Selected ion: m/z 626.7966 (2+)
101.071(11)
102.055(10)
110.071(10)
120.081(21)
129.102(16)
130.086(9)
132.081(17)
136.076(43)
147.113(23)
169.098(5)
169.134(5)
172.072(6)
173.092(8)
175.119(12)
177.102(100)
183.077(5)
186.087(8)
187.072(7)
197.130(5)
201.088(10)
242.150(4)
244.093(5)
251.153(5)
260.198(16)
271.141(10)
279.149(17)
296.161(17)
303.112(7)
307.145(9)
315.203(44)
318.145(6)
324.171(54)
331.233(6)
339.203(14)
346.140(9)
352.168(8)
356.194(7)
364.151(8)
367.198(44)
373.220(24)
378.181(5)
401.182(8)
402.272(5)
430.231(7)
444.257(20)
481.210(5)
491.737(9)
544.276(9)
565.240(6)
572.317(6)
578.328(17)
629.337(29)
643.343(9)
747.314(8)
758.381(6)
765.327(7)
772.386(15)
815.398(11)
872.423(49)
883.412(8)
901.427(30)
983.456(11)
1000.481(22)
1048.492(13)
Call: (cam)-FFEEVNDPAK
How sure: highly likely
Modified residues: carbamidomethylation on the N-terminus | Error: +1.2 ppm | Backbone bonds with an ion: 8 of 9 | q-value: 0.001
Explained peaks:
- 147.11: y1
- 315.20: y3
- 430.23: y4
- 544.28: y5
- 643.34: y6
- 772.39: y7
- 901.43: y8
- 1048.49: y9
- 352.17: b2
- 481.21: b3
- 129.10: y1-H2O
- 130.09: y1-NH3
- 378.18: y7-NH3++
- 883.41: y8-H2O
- 177.10: a1
- 324.17: a2
- 102.06: E immonium
- 120.08: F immonium

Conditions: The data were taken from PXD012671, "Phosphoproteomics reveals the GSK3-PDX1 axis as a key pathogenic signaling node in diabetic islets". Organisms in this study: Homo sapiens and Mus musculus. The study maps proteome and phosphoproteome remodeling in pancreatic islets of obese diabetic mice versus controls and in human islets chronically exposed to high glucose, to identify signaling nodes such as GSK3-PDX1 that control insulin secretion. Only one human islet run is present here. Recorded for this sample: material: pancreatic islets. The protein sample was treated with trypsin for digestion. The measurements used Q Exactive as the mass spectrometer and HCD for fragmentation.